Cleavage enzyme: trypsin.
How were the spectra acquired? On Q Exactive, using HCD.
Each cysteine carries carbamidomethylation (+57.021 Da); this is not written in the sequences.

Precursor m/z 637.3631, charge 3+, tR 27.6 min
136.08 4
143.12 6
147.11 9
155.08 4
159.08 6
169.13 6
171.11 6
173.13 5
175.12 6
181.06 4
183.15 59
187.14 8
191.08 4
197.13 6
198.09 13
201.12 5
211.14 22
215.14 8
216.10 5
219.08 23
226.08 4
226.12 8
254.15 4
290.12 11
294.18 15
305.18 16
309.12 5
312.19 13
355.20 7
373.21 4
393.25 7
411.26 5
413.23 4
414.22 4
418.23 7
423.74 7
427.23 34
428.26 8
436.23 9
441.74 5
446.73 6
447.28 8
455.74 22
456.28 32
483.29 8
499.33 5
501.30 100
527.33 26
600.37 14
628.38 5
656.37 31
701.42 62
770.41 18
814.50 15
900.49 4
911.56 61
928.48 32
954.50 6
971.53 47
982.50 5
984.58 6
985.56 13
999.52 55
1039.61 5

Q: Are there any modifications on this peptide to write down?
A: No modification to report.

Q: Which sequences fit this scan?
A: RGLTVENTGAPITVPVGTK (0.99)

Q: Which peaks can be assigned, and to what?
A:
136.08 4 n/a
143.12 6 int(GL-CO)
147.11 9 y1
155.08 4 n/a
159.08 6 int(TG)
169.13 6 int(VP-CO)
171.11 6 int(GL)
173.13 5 int(TV-CO)
175.12 6 n/a
181.06 4 n/a
183.15 59 int(PI-CO)
187.14 8 int(LT-CO)
191.08 4 n/a
197.13 6 int(VP)
198.09 13 int(NT-H2O)
201.12 5 int(TV)
211.14 22 int(PI)
215.14 8 int(LT)
216.10 5 int(NT)
219.08 23 n/a
226.08 4 n/a
226.12 8 int(GAP)
254.15 4 int(PVG)
290.12 11 n/a
294.18 15 int(PIT-H2O)
305.18 16 y3
309.12 5 n/a
312.19 13 int(PIT)
355.20 7 int(PVGT)
373.21 4 n/a
393.25 7 n/a
411.26 5 int(PITV)
413.23 4 n/a
414.22 4 n/a
418.23 7 n/a
423.74 7 n/a
427.23 34 b8-H2O++
428.26 8 b4
436.23 9 b8++
441.74 5 n/a
446.73 6 n/a
447.28 8 y9-H2O++
455.74 22 b9-H2O++
456.28 32 y9++
483.29 8 y5-H2O
499.33 5 a5
501.30 100 y5
527.33 26 b5
600.37 14 y6
628.38 5 a6
656.37 31 b6
701.42 62 y7
770.41 18 b7
814.50 15 y8
900.49 4 a9
911.56 61 y9
928.48 32 b9
954.50 6 n/a
971.53 47 a10
982.50 5 b10-NH3
984.58 6 n/a
985.56 13 n/a
999.52 55 b10
1039.61 5 y11

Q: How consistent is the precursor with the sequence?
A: theoretical_mz=637.3617; error=+2.2 ppm.

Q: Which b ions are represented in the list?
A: b4, b5, b6, b7, b8, b9 and b10.